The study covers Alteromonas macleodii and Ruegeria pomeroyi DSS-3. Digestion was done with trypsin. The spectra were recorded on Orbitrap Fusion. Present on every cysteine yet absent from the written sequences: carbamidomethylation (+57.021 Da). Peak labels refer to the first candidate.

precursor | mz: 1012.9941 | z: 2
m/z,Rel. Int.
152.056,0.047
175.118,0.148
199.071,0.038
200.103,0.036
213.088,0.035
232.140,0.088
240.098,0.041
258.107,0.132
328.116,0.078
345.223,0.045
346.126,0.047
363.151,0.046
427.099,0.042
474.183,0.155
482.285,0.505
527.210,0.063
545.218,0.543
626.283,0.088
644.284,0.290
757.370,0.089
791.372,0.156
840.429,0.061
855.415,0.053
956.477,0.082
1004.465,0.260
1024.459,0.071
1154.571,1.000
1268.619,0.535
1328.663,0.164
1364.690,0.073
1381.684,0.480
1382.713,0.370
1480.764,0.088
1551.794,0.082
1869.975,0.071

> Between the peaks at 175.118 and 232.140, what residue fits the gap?
A difference of 57.022 is observed; it matches glycine (G), residue mass 57.021.

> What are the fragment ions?
175.118 y1+; 232.140 y2+; 345.223 y3+; 482.285 y4+; 956.477 y8+; 1154.571 y10+; 1268.619 y11+; 1381.684 y12+; 1480.764 y13+; 1551.794 y14+; 840.429 y15++; 346.126 b3+; 474.183 b4+; 545.218 b5+; 644.284 b6+; 757.370 b7+; 1364.690 y12-NH3+; 199.071 b2-H2O+; 328.116 b3-H2O+; 527.210 b5-H2O+; 626.283 b6-H2O+; 1004.465 precursor-NH3++; 200.103 internal-QA; 240.098 internal-EQ-H2O; 258.107 internal-EQ

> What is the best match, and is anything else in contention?
#1 DTEQAVLNPTACKDHLGR [99%]

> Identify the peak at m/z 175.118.
The ion at m/z 175.118 is y1+, corresponding to the last residue (R), charge 1+.